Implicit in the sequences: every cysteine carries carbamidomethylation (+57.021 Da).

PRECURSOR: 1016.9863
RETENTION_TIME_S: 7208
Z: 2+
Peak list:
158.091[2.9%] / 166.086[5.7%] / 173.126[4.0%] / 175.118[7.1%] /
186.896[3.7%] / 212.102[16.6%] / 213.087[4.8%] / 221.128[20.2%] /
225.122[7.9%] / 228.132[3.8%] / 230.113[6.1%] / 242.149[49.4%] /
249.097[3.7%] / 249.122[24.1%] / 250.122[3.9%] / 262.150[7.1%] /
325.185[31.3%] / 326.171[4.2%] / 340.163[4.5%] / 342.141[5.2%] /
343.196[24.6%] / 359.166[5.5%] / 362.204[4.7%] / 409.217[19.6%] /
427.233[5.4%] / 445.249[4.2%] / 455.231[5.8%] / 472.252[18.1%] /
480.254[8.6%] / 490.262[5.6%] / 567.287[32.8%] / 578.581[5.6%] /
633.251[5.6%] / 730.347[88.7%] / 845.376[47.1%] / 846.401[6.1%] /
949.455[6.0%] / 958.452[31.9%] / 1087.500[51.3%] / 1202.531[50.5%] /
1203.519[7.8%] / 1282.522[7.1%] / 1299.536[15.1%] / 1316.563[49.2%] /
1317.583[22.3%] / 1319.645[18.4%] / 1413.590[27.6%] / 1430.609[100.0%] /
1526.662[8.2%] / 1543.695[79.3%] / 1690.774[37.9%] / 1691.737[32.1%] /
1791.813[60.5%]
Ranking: {"IQTFLNNDELDYSAFSR": "99%"}
Mods: none
Formula: C90H133N23O31
Calculated mass: 2031.9538 Da
Matched intensity: 85%
Cleavages seen: 15 of 16
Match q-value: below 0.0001
Neutral mass: 2031.958 Da
Fragment annotation: 158.091: y1-NH3, 175.118: y1, 212.102: int QT-H2O, 221.128: int TF-CO, 225.122: b2-NH3, 228.132: int LN, 230.113: int QT, 242.149: b2, 249.122: int TF, 262.150: y2, 325.185: b3-H2O, 326.171: b3-NH3, 343.196: b3, 362.204: int TFL, 409.217: y3, 472.252: b4-H2O, 480.254: y4, 490.262: b4, 567.287: y5, 730.347: y6, 845.376: y7, 958.452: y8, 1087.500: y9, 1202.531: y10, 1299.536: y11-NH3, 1316.563: y11, 1413.590: y12-NH3, 1430.609: y12, 1526.662: y13-NH3, 1543.695: y13, 1690.774: y14, 1791.813: y15

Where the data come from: The sample was prepared from Mytilus edulis. Sample conditions: material: digestive gland mitochondria; extract: phosphoprotein enrichment; treatment: normoxic control. Cleaved with trypsin. Acquired on Q Exactive.